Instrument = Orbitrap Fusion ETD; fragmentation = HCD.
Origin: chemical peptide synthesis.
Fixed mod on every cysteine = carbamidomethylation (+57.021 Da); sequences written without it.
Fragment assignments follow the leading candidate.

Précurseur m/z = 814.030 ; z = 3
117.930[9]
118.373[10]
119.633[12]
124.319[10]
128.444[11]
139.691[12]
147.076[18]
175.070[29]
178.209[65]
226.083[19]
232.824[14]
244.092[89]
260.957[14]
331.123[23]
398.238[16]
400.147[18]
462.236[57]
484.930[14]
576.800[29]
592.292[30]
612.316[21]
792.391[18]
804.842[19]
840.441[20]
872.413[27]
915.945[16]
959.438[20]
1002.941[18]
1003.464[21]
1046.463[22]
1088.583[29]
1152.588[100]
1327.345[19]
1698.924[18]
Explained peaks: 462.24 -> y(4), 840.44 -> y(7) +HLQ, 1152.59 -> y(10) +PSQ, 576.80 -> y(10)(2+), 612.32 -> y(11)(2+) +A, 792.39 -> y(15)(2+), 872.41 -> y(16)(2+) +C, 915.95 -> y(17)(2+) +S, 959.44 -> y(18)(2+) +S, 1002.94 -> y(19)(2+) +S, 1046.46 -> y(20)(2+) +S, 175.07 -> b(2) +SS, 398.24 -> y(4)-CH4SO, 1088.58 -> y(10)-CH4SO, 244.09 -> b(3)-H2O, 331.12 -> b(4)-H2O, 147.08 -> a(2)
Candidate: SSSSSSSSCSSSVAPSQHLQPM(+15.99)AK [highly likely]
Chemical formula: C95H158N30O41S2; Cleavages seen: 11 of 23; Neutral mass: 2439.068 Da; Termini: one end was not made by the enzyme; Order taken from the database: S10-V13, P15-Q17, H18-Q20, P21-K24